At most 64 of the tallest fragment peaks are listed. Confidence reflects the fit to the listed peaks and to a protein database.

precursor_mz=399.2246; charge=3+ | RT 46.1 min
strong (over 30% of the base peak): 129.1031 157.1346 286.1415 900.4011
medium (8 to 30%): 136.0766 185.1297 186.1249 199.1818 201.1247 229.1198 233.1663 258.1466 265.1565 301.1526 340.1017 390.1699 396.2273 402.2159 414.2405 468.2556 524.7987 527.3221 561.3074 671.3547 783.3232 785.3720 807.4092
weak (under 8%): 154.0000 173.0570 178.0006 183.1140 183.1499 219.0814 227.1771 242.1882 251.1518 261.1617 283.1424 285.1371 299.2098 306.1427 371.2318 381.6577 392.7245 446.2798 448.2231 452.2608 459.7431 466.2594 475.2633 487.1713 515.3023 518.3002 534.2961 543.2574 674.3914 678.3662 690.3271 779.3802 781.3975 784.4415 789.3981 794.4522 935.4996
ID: FLKEYLHFV [almost certain, 99%]
Mods: none; Calculated monoisotopic mass: 1194.6437 Da; Matched intensity: 22%; Cleavages seen: 7 of 8; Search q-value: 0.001; Organism: Homo sapiens; Observed mass: 1194.652 Da; Stretches of unproven order: F8-V9
What each peak is: 136.0766 [immonium Y]; 186.1249 [b3-H2O(2+)]; 233.1663 [a2]; 261.1617 [b2]; 265.1565 [y2]; 371.2318 [int(LKE)]; 402.2159 [y3]; 459.7431 [y7-NH3(2+)]; 466.2594 [b7(2+)]; 468.2556 [y7(2+)]; 515.3023 [y4]; 518.3002 [b4]; 524.7987 [y8(2+)]; 534.2961 [int(LKEY)]; 543.2574 [int(EYLH)]; 678.3662 [y5]; 789.3981 [y6-H2O]; 794.4522 [b6]; 807.4092 [y6]; 935.4996 [y7]

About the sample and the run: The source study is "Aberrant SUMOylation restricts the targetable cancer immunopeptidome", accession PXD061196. The sample comes from Homo sapiens. Conditions of this sample: strain: Karpas-1106P; material: cells (cell line); health: primary mediastinal large B-cell lymphoma; extract: HLA class-I bound peptides (W6/32 immunopurification). No enzymatic digestion preceded the measurement of these peptides. Setup: Q Exactive, HCD.